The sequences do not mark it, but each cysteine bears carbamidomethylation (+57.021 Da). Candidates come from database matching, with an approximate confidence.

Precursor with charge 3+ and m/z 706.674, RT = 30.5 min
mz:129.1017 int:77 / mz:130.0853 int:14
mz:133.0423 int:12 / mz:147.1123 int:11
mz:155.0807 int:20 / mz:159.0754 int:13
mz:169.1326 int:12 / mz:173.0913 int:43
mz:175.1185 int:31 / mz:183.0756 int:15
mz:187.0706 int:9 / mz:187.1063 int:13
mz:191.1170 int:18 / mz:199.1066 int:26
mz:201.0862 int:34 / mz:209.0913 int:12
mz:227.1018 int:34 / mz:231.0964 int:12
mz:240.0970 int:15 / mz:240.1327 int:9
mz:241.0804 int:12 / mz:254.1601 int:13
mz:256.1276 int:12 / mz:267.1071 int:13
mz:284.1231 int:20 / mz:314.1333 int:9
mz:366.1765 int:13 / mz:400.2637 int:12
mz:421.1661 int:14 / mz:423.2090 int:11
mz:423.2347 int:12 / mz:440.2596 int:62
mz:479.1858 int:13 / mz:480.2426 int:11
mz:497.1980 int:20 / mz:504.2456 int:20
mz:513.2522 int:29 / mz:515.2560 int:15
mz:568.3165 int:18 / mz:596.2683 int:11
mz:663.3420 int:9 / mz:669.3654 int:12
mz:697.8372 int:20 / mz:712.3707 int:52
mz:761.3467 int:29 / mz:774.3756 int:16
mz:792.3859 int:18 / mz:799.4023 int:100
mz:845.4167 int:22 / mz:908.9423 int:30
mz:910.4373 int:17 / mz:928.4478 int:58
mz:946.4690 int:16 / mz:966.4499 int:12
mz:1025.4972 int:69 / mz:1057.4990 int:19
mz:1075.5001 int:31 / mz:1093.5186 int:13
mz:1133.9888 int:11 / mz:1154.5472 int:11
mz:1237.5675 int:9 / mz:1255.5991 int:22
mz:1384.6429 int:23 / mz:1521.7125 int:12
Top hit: EATPVVHETEPESGSQPRPA
ID confidence: firm
Mods: none
Formula: C89H140N26O34
Explained intensity: 70%
Residues the ladder does not order: E1-A2, P4-V6, G14-S15, P17-R18, P19-A20
Fragment annotation: a2 (173.0913), b2-H2O (183.0756), y2 (187.1063), int(TP) (199.1066), b2 (201.0862), int(EP-H2O) (209.0913), int(EP) (227.1018), int(ET) (231.0964), int(PR) (254.1601), int(HE) (267.1071), b3-H2O (284.1231), int(PES) (314.1333), int(VHE) (366.1765), b8-H2O++ (423.2090), y4-NH3 (423.2347), y4 (440.2596), b5-H2O (480.2426), int(HETE) (497.1980), y10-H2O++ (504.2456), y10++ (513.2522), y5 (568.3165), int(PVVHET) (663.3420), y7 (712.3707), y14++ (761.3467), y8 (799.4023), b8-H2O (845.4167), y17++ (908.9423), y9-H2O (910.4373), y9 (928.4478), b9-H2O (946.4690), b18++ (966.4499), y10 (1025.4972), b10-H2O (1075.5001), b10 (1093.5186), y11 (1154.5472), y12-H2O (1237.5675), y12 (1255.5991), y13 (1384.6429), y14 (1521.7125)

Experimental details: The sample is from Homo sapiens. Conditions of this sample: clinical group: histologically normal; time: fetal; material: liver; extract: basic reversed-phase peptide fractionation; method: basic reversed-phase fractionation, LTQ Orbitrap Elite; fraction: 01. Ion dissociation was performed by HCD.